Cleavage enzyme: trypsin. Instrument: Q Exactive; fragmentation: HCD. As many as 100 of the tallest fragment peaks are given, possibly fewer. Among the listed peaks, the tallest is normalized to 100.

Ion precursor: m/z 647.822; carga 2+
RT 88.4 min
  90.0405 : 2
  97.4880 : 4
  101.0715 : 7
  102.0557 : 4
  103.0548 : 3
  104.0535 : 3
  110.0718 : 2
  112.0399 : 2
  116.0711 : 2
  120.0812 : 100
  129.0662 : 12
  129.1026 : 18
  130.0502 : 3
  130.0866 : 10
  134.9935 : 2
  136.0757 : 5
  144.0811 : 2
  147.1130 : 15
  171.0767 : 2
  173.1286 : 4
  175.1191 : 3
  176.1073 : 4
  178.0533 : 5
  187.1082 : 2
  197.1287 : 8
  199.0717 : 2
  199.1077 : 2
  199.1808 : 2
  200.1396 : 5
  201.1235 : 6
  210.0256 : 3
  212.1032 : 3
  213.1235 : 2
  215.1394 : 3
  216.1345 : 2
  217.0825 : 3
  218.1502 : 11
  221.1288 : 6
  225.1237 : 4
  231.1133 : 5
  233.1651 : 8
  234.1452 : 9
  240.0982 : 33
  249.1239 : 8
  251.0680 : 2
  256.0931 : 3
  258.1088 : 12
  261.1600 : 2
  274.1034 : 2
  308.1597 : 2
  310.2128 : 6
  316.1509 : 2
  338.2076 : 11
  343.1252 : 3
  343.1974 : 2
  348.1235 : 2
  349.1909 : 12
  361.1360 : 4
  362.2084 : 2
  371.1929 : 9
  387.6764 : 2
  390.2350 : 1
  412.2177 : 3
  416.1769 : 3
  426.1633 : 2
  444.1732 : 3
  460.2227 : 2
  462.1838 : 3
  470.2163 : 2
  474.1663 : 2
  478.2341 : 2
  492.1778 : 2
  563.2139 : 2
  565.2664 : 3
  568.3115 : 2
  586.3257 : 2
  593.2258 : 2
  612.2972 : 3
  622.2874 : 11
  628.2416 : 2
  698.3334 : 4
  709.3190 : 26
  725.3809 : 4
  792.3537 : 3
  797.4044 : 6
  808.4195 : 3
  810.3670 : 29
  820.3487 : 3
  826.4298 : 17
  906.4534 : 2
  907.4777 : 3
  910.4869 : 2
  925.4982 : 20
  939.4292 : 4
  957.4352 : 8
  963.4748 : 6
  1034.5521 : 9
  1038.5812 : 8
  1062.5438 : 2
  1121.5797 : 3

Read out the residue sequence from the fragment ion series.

In neutral form, the 2+ precursor at m/z 647.822 has a mass of 1293.629 Da.

Start at 19.018 (water plus a proton) and follow the y series from the C-terminus:
y1 147.1130: +128.0952 = K
y2 218.1502: +71.0372 = A
y? 565.2664: +347.1162 = residues not identified by this step
y? 622.2874: +57.0210 = G
y? 709.3190: +87.0316 = S
y? 810.3670: +101.0480 = T
y? 957.4352: +147.0682 = F
Last y -> MH+ (whole peptide): 337.20 = residues not identified by this step

Starting from a proton (1.007), the b series reads from the N-terminus:
b? 112.0399: +111.0326 = residues not identified by this step
b? 225.1237: +113.0838 = L/I
b? 338.2076: +113.0839 = L/I
b? 586.3257: +248.1181 = a gap (could be F + T, in either order)

Together the steps give [111.0326]LLFTSG[347.1162]AK, with each open stretch written as its mass. Read L as L or I.

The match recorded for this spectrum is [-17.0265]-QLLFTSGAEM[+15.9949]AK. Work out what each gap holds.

111.0326: [-17.0265]-Q, 111.032 by calculation
347.1162: AEM[+15.9949], 347.115 by calculation
The peptide's calculated mass is 1293.627 Da.

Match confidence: firm, 99%
Identified fragments: y1+ at 147.1130, y2+ at 218.1502, y5+ at 565.2664, y6+ at 622.2874, y7+ at 709.3190, y8+ at 810.3670, y9+ at 957.4352, b1+ at 112.0399, b2+ at 225.1237, b3+ at 338.2076, b5+ at 586.3257, y1-H2O+ at 129.1026, y1-NH3+ at 130.0866, y2-H2O+ at 200.1396, y2-NH3+ at 201.1235, y8-H2O+ at 792.3537, y9-H2O+ at 939.4292, y9-H2O++ at 470.2163, b5-H2O+ at 568.3115, a2+ at 197.1287, a3+ at 310.2128, GA internal at 129.0662, FT-CO internal at 221.1288, FT-H2O internal at 231.1133, LF-CO internal at 233.1651, GAE-H2O internal at 240.0982, FT internal at 249.1239, GAE internal at 258.1088, LF internal at 261.1600, AEM[+15.9949] internal at 348.1235, LFT internal at 362.2084, Imm-Q at 101.0715, Imm-E at 102.0557, Imm-M at 104.0535, Imm-F at 120.0812